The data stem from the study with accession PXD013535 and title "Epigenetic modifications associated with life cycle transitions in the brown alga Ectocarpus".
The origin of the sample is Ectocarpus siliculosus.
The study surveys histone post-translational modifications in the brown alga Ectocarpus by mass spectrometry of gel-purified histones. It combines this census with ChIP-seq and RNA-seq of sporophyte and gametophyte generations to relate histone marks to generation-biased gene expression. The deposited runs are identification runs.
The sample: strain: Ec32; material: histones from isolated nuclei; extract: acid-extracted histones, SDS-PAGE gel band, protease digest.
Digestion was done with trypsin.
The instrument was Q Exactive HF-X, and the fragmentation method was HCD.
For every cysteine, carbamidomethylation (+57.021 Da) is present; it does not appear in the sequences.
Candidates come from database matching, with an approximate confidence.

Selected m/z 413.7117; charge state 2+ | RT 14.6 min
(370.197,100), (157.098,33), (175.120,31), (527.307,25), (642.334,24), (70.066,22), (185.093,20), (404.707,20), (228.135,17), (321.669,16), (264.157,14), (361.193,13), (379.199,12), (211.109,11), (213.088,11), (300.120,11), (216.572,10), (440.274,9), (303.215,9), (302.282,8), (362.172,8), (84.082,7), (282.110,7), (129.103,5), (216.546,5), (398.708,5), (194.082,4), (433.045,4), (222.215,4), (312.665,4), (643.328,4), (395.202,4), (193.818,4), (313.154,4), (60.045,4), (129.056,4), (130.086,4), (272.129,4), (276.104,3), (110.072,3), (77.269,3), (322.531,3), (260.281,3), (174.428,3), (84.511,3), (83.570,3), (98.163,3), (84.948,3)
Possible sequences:
- SPDSHKR | 0.99
Modified residues: none | Formula: C33H55N13O12 | Intensity explained: 73% | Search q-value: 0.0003
Fragment matches: 60.045 a1; 70.066 immonium P; 84.082 immonium K-NH3; 110.072 immonium H; 157.098 a2; 175.120 y1; 185.093 b2; 213.088 int PD; 264.157 y4++; 282.110 b3-H2O; 300.120 b3; 303.215 y2; 312.665 y5-H2O++; 313.154 y5-NH3++; 321.669 y5++; 361.193 y6-H2O++; 370.197 y6++; 404.707 prec-H2O++; 440.274 y3; 527.307 y4; 642.334 y5